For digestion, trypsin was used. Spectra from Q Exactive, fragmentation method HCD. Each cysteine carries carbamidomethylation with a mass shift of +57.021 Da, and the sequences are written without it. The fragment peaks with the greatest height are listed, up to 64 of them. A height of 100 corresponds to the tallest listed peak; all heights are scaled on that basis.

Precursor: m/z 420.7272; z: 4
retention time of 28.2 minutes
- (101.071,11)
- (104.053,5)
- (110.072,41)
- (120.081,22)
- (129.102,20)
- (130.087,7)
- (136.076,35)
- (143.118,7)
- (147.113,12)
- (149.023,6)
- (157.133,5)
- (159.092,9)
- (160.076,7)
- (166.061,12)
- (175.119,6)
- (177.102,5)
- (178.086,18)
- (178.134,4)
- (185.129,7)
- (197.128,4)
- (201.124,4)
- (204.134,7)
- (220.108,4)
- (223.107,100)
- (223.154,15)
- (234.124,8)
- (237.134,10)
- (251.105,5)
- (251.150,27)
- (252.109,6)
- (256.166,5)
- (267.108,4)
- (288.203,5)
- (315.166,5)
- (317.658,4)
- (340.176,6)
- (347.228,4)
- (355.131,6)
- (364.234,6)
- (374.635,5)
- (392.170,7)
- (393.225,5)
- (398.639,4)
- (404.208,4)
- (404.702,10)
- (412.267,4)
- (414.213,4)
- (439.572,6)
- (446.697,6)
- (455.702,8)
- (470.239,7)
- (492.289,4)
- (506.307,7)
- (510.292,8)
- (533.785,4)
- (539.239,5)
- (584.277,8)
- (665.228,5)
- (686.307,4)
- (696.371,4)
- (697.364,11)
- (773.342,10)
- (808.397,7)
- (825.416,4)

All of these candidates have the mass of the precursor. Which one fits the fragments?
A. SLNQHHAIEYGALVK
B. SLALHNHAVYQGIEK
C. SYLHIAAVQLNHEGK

The answer is C.

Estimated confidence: firm, 99%
Fragment annotation:
147.11  y1
204.13  y2
470.24  y4
584.28  y5
697.36  y6
825.42  y7
533.79  y10 2+
439.57  y12 3+
251.11  b2
129.10  y1-H2O
130.09  y1-NH3
315.17  y3-H2O
340.18  y6-H2O 2+
808.40  y7-NH3
404.21  y7-H2O 2+
404.70  y7-NH3 2+
223.11  a2
157.13  internal IA-CO
185.13  internal IA
223.15  internal LH-CO
251.15  internal LH
252.11  internal NH
256.17  internal IAA
267.11  internal HE
364.23  internal LHI
393.23  internal HIAA
414.21  internal YLH
101.07  immonium Q
110.07  immonium H
136.08  immonium Y